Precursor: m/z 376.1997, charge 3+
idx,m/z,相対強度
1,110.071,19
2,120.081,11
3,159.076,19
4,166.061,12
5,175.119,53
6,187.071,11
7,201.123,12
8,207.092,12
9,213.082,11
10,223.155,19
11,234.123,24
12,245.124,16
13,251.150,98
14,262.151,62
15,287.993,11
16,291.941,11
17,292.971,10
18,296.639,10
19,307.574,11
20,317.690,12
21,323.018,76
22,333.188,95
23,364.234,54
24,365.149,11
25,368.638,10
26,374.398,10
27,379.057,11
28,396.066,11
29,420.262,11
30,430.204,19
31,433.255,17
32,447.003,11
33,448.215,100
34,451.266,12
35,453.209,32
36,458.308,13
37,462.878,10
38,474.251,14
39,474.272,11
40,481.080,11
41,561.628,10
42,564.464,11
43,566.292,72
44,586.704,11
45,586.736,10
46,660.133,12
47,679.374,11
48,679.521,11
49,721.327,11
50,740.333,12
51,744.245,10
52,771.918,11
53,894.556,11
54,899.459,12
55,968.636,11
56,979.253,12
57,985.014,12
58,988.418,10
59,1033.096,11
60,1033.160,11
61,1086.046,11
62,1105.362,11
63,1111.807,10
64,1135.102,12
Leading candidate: LHLSDLDASR
Conf.: near certain
Calculated monoisotopic mass: 1125.5778 Da
Share of listed intensity explained: 55%
Bond coverage: 8 of 9
Protein match: Uncharacterized protein (CHLRE_12g549852v5, A0A2K3D735)
Protein's organism: Chlamydomonas reinhardtii
Precursor neutral mass: 1125.577 Da
Peaks accounted for:
175.119: y1+ +R
262.151: y2+ +S
333.188: y3+ +A
448.215: y4+ +D
251.150: b2+ +LH
364.234: b3+ +L
451.266: b4+ +S
566.292: b5+ +D
679.374: b6+ +L
245.124: y2-NH3+
430.204: y4-H2O+
433.255: b4-H2O+
223.155: a2+
159.076: internal-AS
187.071: internal-DA
201.123: internal-LS
453.209: internal-HLSD
110.071: imm. H

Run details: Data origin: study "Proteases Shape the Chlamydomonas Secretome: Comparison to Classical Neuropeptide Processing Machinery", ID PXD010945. In terms of species, the sample is from Chlamydomonas reinhardtii. enzyme=trypsin. Measured on Orbitrap Fusion.